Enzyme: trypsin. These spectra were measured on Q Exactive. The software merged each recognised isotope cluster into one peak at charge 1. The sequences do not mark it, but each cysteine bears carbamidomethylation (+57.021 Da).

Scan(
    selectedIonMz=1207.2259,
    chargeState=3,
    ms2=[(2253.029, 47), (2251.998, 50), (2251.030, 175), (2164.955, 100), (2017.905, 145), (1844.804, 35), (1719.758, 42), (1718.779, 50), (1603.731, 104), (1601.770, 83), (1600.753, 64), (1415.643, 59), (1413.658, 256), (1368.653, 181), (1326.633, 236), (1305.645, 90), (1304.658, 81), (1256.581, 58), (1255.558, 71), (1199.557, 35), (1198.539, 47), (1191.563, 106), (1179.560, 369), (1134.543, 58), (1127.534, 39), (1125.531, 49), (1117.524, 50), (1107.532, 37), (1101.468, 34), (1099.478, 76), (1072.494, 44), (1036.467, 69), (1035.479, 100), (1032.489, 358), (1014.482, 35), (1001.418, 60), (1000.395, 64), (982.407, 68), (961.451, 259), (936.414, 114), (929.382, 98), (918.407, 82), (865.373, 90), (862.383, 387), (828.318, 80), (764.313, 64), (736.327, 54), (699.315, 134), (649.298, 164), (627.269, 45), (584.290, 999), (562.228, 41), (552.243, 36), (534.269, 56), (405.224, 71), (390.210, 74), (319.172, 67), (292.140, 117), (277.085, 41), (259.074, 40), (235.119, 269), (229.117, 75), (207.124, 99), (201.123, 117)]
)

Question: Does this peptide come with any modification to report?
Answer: Yes, the peptide carries oxidation on M3 and oxidation to kynurenine on W20.

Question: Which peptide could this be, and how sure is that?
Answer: VEM(ox)EDAHTAVVGIPHGLEDW(kyn)SFFAVYDGHAGSR (strong)

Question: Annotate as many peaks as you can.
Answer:
201.12 → a_2
207.12 → internal PH-CO
229.12 → b_2
235.12 → internal PH
259.07 → internal EM(ox)-H2O
277.09 → internal EM(ox)
292.14 → internal PHG
319.17 → y_3
390.21 → y_4
405.22 → internal GIPH
534.27 → internal PHGLE
584.29 → y_6
649.30 → internal PHGLED
699.32 → y_7
828.32 → b_7
862.38 → y_8
865.37 → b_8-CH4SO
929.38 → b_8
961.45 → y_9
982.41 → b_9-H2O
1000.40 → b_9
1014.48 → y_10-H2O
1032.49 → y_10
1035.48 → b_10-CH4SO
1099.48 → b_10
1117.52 → y_20-H2O(2+)
1134.54 → b_11-CH4SO
1179.56 → y_11
1191.56 → b_12-CH4SO
1198.54 → b_11
1255.56 → b_12
1304.66 → b_13-CH4SO
1326.63 → y_12
1368.65 → b_13
1413.66 → y_13
1603.73 → y_14
1718.78 → y_15
2017.91 → y_18
2252.00 → y_20

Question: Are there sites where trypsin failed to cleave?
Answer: No, none.

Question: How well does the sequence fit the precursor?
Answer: Calculation gives m/z 1207.2231, hence an error of +2.3 ppm.